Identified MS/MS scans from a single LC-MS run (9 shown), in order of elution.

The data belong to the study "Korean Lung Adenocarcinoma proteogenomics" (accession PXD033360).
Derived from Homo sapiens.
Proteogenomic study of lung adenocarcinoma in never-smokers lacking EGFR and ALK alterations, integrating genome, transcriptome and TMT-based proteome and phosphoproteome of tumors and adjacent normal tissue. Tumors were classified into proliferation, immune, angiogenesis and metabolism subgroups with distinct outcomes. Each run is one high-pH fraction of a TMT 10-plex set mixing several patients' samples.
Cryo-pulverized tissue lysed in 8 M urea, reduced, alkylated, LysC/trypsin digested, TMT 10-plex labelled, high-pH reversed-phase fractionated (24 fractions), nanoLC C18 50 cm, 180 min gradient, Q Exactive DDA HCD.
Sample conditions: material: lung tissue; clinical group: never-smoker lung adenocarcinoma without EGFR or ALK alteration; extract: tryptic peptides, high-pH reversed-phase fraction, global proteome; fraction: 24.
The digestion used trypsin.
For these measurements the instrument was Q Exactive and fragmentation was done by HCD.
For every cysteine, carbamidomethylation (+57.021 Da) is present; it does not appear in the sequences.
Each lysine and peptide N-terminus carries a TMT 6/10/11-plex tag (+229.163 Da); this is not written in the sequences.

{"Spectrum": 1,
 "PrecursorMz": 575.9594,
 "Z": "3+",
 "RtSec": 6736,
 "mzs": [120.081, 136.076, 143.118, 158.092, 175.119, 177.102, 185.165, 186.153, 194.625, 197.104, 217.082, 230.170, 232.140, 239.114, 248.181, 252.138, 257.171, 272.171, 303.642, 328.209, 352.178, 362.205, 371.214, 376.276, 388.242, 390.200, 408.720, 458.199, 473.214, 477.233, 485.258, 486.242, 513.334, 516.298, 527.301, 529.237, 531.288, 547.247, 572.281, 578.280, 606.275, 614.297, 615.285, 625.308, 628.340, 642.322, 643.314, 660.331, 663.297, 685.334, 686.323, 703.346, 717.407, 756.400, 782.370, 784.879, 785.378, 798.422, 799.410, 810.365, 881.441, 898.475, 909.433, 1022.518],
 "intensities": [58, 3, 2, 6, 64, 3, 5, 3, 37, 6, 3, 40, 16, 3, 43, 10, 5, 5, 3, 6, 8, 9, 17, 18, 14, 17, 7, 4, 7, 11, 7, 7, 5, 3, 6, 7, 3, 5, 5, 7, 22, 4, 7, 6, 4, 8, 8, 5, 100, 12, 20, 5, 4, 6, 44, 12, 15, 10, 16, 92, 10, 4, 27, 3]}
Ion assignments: 175.119 y1 | 388.242 y3 | 194.625 y3++ | 252.138 y4++ | 703.346 y6 | 352.178 y6++ | 408.720 y7++ | 390.200 b1 | 477.233 b2 | 606.275 b3 | 663.297 b4 | 810.365 b5 | 909.433 b6 | 1022.518 b7 | 158.092 y1-NH3 | 371.214 y3-NH3 | 485.258 y4-H2O | 486.242 y4-NH3 | 614.297 y5-H2O | 615.285 y5-NH3 | 685.334 y6-H2O | 686.323 y6-NH3 | 798.422 y7-H2O | 799.410 y7-NH3 | 898.475 y8-NH3 | 362.205 a1 | 578.280 a3 | 782.370 a5 | 881.441 a6 | 217.082 internal SE | 458.199 internal EDGR | 120.081 imm. F | 230.170 tag ion
Interpretation: CSEGFVLAEDGRR isolated at M+1
Match confidence: almost certain

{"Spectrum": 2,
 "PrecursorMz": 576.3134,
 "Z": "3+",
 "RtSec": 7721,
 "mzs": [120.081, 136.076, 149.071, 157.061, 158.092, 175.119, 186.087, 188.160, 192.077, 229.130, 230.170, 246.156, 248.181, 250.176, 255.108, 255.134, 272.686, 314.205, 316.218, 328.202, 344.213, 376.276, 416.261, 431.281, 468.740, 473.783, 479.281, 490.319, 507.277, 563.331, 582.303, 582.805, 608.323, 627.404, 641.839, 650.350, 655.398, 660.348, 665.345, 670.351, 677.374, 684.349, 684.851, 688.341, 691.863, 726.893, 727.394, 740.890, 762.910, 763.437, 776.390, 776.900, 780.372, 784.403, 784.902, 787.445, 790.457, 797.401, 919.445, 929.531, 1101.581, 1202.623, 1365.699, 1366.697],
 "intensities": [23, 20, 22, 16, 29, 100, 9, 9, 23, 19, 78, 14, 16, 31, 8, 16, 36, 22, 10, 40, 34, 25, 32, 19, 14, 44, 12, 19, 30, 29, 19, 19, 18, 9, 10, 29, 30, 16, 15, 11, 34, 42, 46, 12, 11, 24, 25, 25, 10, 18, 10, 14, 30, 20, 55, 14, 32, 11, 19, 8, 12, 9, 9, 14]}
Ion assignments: 175.119 y1 | 246.156 y2 | 416.261 y4 | 563.331 y5 | 677.374 y6 | 790.457 y7 | 473.783 y8++ | 691.863 y12++ | 344.213 b1 | 507.277 b2 | 608.323 b3 | 665.345 b4 | 780.372 b5 | 468.740 b6++ | 582.303 b8++ | 684.349 b10++ | 740.890 b11++ | 158.092 y1-NH3 | 229.130 y2-NH3 | 660.348 y6-NH3 | 929.531 y8-NH3 | 1101.581 y10-NH3 | 1202.623 y11-NH3 | 1365.699 y12-NH3 | 919.445 b6-NH3 | 316.218 a1 | 479.281 a2 | 120.081 imm. F | 136.076 imm. Y | 230.170 tag ion | 582.805 b8++ 13C | 684.851 b10++ 13C | 1366.697 y12-NH3 13C
Interpretation: NYTGDRLNFGLAR isolated at M+1
Match confidence: almost certain

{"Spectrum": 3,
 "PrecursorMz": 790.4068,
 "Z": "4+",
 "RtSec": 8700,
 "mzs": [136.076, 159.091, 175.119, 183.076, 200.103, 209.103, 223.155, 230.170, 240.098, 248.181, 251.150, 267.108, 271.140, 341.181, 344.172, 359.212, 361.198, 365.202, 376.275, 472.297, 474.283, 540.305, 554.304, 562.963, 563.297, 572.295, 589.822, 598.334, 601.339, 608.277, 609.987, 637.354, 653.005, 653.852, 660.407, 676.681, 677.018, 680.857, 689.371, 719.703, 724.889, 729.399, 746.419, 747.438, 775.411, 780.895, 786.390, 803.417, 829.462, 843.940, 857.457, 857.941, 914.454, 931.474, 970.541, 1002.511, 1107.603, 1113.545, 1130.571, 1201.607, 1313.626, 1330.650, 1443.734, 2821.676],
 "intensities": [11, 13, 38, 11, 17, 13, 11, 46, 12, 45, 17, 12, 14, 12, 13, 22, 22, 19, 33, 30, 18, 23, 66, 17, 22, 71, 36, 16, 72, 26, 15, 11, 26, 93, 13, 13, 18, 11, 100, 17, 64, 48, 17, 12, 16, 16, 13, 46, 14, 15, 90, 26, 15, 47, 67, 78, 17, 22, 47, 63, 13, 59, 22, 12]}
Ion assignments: 175.119 y1 | 361.198 y2 | 474.283 y3 | 689.371 y5 | 803.417 y6 | 931.474 y7 | 1002.511 y8 | 1130.571 y9 | 1201.607 y10 | 1330.650 y11 | 1443.734 y12 | 359.212 b1 | 472.297 b2 | 601.339 b3 | 729.399 b4 | 857.457 b5 | 970.541 b6 | 1107.603 b7 | 554.304 b7++ | 589.822 b8++ | 653.852 b9++ | 724.889 b11++ | 857.941 b13++ | 572.295 b13+++ | 609.987 b14+++ | 653.005 b15+++ | 676.681 b16+++ | 344.172 y2-NH3 | 786.390 y6-NH3 | 914.454 y7-NH3 | 1113.545 y9-NH3 | 1313.626 y11-NH3 | 680.857 b10-NH3++ | 780.895 b12-NH3++ | 829.462 a5 | 200.103 internal AQ | 209.103 internal HA | 223.155 internal LH-CO | 251.150 internal LH | 267.108 internal EH | 271.140 internal AQA | 159.091 imm. W | 230.170 tag ion | 677.018 b16+++ 13C
Interpretation: ELEQQLHAQAAEHLEAQAQNSQLWR isolated at M+1
Match confidence: almost certain

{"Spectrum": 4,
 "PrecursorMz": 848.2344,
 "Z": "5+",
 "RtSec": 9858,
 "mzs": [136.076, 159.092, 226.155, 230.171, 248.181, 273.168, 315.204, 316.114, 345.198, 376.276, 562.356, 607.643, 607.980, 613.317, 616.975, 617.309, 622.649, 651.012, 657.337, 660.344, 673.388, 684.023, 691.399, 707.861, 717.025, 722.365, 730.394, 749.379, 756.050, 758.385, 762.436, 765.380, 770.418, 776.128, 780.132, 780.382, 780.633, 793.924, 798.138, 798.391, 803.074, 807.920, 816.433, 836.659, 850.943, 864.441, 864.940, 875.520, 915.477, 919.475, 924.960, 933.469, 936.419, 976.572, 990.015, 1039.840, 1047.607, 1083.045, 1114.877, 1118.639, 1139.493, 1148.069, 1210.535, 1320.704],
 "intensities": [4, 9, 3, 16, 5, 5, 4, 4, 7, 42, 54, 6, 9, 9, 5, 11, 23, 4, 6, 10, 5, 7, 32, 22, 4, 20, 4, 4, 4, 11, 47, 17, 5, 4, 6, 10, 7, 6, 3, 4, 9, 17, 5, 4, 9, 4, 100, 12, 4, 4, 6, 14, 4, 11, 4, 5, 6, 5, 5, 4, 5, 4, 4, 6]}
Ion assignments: 376.276 y1 | 562.356 y2 | 691.399 y3 | 762.436 y4 | 875.520 y5 | 976.572 y6 | 1047.607 y7 | 1118.639 y8 | 1320.704 y10 | 345.198 b1 | 617.309 b4 | 730.394 b5 | 915.477 b7 | 707.861 b11++ | 758.385 b12++ | 807.920 b13++ | 864.940 b14++ | 933.469 b15++ | 622.649 b15+++ | 990.015 b16++ | 660.344 b16+++ | 684.023 b17+++ | 1083.045 b18++ | 722.365 b18+++ | 765.380 b19+++ | 803.074 b20+++ | 1039.840 b27+++ | 273.168 y2-NH3++ | 673.388 y3-H2O | 749.379 b12-H2O++ | 924.960 b15-NH3++ | 316.114 internal ADE | 159.092 imm. W | 230.171 tag ion
Interpretation: DTGNIGQERVDTVNHLADELINSGHSDAATIAEWK isolated at M+2
Match confidence: highly likely

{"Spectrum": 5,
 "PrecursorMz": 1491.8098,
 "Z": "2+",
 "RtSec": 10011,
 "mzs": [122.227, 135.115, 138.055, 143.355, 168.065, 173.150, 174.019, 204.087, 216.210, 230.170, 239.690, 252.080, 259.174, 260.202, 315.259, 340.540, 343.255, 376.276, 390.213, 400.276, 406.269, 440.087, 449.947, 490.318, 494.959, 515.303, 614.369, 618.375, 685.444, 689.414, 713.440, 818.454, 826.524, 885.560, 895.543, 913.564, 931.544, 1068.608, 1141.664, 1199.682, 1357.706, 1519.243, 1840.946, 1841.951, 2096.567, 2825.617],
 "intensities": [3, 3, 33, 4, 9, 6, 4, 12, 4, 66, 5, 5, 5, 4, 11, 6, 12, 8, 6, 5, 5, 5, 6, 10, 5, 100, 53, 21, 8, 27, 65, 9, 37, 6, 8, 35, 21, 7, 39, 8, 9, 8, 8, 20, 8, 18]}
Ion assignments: 376.276 y1 | 490.318 y2 | 618.375 y3 | 689.414 y4 | 818.454 y5 | 931.544 y6 | 1068.608 y7 | 1357.706 y10 | 1840.946 y15 | 343.255 b1 | 400.276 b2 | 515.303 b3 | 614.369 b4 | 713.440 b5 | 826.524 b6 | 913.564 b7 | 1141.664 b9 | 895.543 b7-H2O | 315.259 a1 | 685.444 a5 | 885.560 a7 | 230.170 tag ion | 1841.951 y15 13C
Interpretation: IGDVVLSIDGINAQGMTHLEAQNK isolated at M+1
Match confidence: highly likely

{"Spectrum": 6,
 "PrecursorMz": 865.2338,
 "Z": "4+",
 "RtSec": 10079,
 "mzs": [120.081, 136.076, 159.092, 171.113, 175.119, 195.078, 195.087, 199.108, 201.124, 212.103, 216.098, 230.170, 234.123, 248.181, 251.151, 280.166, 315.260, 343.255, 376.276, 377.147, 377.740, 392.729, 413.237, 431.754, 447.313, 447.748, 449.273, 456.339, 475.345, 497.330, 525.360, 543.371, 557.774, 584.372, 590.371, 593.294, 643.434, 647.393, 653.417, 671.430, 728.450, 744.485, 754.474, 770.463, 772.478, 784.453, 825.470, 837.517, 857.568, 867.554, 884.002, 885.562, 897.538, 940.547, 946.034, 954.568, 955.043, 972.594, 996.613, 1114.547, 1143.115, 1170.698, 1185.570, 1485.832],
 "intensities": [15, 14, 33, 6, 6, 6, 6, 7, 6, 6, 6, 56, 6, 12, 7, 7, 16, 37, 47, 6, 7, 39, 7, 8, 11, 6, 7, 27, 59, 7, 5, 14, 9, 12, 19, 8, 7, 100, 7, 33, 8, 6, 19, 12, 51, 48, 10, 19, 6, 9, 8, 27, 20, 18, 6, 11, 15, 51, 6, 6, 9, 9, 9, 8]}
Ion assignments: 376.276 y1 | 475.345 y2 | 590.371 y3 | 647.393 y4 | 784.453 y5 | 392.729 y5++ | 897.538 y6 | 449.273 y6++ | 996.613 y7 | 1485.832 y11 | 343.255 b1 | 456.339 b2 | 543.371 b3 | 671.430 b4 | 772.478 b5 | 885.562 b6 | 972.594 b7 | 1170.698 b9 | 525.360 b3-H2O | 653.417 b4-H2O | 754.474 b5-H2O | 867.554 b6-H2O | 315.260 a1 | 643.434 a4 | 744.485 a5 | 857.568 a6 | 171.113 internal PT-CO | 195.087 internal HG | 199.108 internal PT | 201.124 internal IS | 216.098 internal SQ | 251.151 internal LH | 377.147 internal FND | 120.081 imm. F | 159.092 imm. W | 230.170 tag ion
Interpretation: IISQTLSPTWNQM[Oxidation]LLFNDLVLHGDVK isolated at M+1
Match confidence: highly likely
Not ruled out: IISQTLSPTW[Oxidation]NQMLLFNDLVLHGDVK isolated at M+1 - less likely
These differ only in where the modification sits.

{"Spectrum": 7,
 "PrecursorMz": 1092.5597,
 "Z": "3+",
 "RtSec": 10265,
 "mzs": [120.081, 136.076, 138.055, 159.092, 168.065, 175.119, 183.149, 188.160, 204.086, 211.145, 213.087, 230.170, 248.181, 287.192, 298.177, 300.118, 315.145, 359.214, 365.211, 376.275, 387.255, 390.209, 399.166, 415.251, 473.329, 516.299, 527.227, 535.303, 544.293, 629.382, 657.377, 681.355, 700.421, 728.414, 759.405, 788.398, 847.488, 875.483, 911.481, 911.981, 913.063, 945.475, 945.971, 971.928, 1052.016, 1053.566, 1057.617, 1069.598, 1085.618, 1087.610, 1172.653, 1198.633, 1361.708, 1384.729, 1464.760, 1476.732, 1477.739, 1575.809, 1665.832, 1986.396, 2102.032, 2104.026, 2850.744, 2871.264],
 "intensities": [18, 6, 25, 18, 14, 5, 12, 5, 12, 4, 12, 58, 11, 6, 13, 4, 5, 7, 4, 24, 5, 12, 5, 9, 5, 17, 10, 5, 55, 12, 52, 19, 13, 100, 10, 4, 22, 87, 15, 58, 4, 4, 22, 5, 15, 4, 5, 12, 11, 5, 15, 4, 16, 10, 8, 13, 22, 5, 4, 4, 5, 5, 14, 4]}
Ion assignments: 376.275 y1 | 1069.598 y6 | 535.303 y6++ | 1198.633 y7 | 1361.708 y8 | 681.355 y8++ | 1476.732 y9 | 1575.809 y10 | 788.398 y10++ | 945.475 y12++ | 2102.032 y14 | 287.192 b1 | 415.251 b2 | 544.293 b3 | 657.377 b4 | 728.414 b5 | 875.483 b6 | 1085.618 b8 | 1172.653 b9 | 1384.729 b11 | 387.255 a2 | 516.299 a3 | 629.382 a4 | 700.421 a5 | 847.488 a6 | 1057.617 a8 | 183.149 internal PL-CO | 211.145 internal PL | 213.087 internal PD | 298.177 internal PLS | 300.118 internal SPD | 315.145 internal WQ | 399.166 internal PDW | 527.227 internal PDWQ | 120.081 imm. F | 136.076 imm. Y | 159.092 imm. W | 230.170 tag ion | 945.971 y12++ 13C | 1477.739 y9 13C
Interpretation: GQELAFPLSPDWQVDYESYTWRK isolated at M+2
Match confidence: highly likely

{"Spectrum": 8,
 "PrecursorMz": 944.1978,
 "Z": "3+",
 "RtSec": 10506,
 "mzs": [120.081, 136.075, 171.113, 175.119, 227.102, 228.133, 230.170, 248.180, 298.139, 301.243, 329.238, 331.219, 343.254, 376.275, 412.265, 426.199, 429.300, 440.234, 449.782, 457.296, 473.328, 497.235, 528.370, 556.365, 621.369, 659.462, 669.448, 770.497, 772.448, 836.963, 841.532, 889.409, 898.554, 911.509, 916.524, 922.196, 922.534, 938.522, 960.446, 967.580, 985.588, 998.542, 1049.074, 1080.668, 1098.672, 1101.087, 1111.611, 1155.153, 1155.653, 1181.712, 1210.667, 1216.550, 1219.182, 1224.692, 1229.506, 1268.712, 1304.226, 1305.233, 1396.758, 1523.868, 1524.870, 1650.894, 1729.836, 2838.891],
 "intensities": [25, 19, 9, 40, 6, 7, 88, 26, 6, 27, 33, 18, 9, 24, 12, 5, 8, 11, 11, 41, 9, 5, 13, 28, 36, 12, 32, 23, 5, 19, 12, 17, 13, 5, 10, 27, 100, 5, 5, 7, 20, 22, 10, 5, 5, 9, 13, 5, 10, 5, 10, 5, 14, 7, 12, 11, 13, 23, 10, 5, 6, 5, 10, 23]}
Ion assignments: 175.119 y1 | 331.219 y2 | 621.369 y10++ | 329.238 b1 | 457.296 b2 | 556.365 b3 | 669.448 b4 | 770.497 b5 | 841.532 b6 | 898.554 b7 | 985.588 b8 | 1098.672 b9 | 911.509 y7-NH3 | 998.542 y8-NH3 | 1111.611 y9-NH3 | 1396.758 y12-NH3 | 967.580 b8-H2O | 1080.668 b9-H2O | 1181.712 b10-CH4SO | 1523.868 b14-CH4SO | 301.243 a1 | 429.300 a2 | 528.370 a3 | 922.196 parent-CH4SO+++ | 228.133 internal GLG | 230.170 tag ion | 922.534 parent-CH4SO+++ 13C | 1524.870 b14-CH4SO 13C
Interpretation: VQVLTAGSLM[Oxidation]GLGDIISQQLVERR isolated at M+2
Match confidence: almost certain

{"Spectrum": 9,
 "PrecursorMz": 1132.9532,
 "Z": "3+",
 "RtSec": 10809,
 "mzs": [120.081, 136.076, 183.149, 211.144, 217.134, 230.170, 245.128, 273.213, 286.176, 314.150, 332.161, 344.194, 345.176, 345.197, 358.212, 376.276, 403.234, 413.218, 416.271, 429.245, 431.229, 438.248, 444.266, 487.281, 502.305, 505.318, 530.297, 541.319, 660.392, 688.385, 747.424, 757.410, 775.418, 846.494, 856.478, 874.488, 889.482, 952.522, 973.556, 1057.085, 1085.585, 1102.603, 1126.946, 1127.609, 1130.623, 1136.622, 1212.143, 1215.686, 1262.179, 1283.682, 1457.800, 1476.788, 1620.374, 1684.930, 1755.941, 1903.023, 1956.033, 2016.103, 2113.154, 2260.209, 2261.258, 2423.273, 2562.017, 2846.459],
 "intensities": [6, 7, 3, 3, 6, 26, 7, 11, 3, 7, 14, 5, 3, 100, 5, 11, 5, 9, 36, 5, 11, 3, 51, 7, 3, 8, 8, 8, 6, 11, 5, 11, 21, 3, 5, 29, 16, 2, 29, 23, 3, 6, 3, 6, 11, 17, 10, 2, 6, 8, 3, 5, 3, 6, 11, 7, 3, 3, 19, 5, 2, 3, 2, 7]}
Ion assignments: 376.276 y1 | 505.318 y2 | 889.482 y6 | 1102.603 y8 | 1215.686 y9 | 1457.800 y11 | 1684.930 y13 | 1755.941 y14 | 1903.023 y15 | 2016.103 y16 | 2113.154 y17 | 1057.085 y17++ | 2260.209 y18 | 1130.623 y18++ | 2423.273 y19 | 1212.143 y19++ | 1476.788 y24++ | 345.197 b1 | 444.266 b2 | 541.319 b3 | 688.385 b4 | 775.418 b5 | 874.488 b6 | 973.556 b7 | 1136.622 b8 | 1283.682 b9 | 1085.585 y8-NH3 | 757.410 b5-H2O | 856.478 b6-H2O | 416.271 a2 | 660.392 a4 | 747.424 a5 | 846.494 a6 | 1126.946 parent-NH3+++ | 183.149 internal PL-CO | 211.144 internal PL | 217.134 internal PF-CO | 245.128 internal PF | 286.176 internal SVV | 314.150 internal PFS-H2O | 332.161 internal PFS | 344.194 internal VPF | 358.212 internal FPL | 431.229 internal VPFS | 530.297 internal PFSVV | 120.081 imm. F | 136.076 imm. Y | 230.170 tag ion
Interpretation: DVPFSVVYFPLFANLNQLGRPASEEK isolated at M+1
Match confidence: almost certain